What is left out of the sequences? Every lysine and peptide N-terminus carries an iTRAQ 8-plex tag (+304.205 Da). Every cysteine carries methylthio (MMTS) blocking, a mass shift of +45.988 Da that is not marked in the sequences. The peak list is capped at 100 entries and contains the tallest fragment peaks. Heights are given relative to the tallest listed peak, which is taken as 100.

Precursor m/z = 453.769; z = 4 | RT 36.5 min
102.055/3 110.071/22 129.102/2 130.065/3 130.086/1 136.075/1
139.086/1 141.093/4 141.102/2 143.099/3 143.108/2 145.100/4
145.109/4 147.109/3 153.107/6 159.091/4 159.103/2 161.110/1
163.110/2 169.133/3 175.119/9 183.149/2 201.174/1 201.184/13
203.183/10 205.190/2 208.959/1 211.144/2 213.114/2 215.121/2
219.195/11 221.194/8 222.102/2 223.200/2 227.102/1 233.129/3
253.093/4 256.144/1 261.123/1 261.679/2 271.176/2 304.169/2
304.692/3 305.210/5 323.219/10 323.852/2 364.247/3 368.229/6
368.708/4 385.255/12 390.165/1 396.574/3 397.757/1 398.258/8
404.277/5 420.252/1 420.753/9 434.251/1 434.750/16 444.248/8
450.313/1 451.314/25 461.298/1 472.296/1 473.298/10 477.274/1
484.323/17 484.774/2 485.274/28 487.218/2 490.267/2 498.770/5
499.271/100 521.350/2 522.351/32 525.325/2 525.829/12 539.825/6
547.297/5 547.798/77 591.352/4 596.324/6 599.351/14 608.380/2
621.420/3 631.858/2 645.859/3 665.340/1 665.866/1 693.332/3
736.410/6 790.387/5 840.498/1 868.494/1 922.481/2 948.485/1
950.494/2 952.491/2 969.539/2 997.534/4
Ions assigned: 451.314: y1 +K, 522.351: y2 +A, 261.679: y2^2, 621.420: y3 +V, 608.380: b2 +FR, 304.692: b2^2, 868.494: b4 +PY, 434.750: b4^2, 997.534: b5 +E, 499.271: b5^2, 547.798: b6^2 +P, 596.324: b7^2 +P, 645.859: b8^2 +V, 591.352: b2-NH3, 490.267: b5-H2O^2, 840.498: a4, 969.539: a5, 227.102: internal-EP, 233.129: internal-PY-CO, 261.123: internal-PY, 390.165: internal-PYE, 487.218: internal-PYEP, 102.055: immonium E, 136.075: immonium Y, 305.210: tag ion
Possible sequences:
* FRPYEPPVAK (confident, 99%)
Chemical formula: C72[13C]14H134N20[15N]2O20; Explained intensity: 46%; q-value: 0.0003; Observed mass: 1811.047 Da

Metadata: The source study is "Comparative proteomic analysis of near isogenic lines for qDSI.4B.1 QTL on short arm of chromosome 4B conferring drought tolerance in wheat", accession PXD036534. The specimen is from Triticum aestivum. Experimental condition: strain: near-isogenic line pair qDSI.4B.1-8; material: flag leaf; time: 7 days after anthesis; fraction: 8. Enzymatic digestion was performed using trypsin. Data were collected on Q Exactive HF.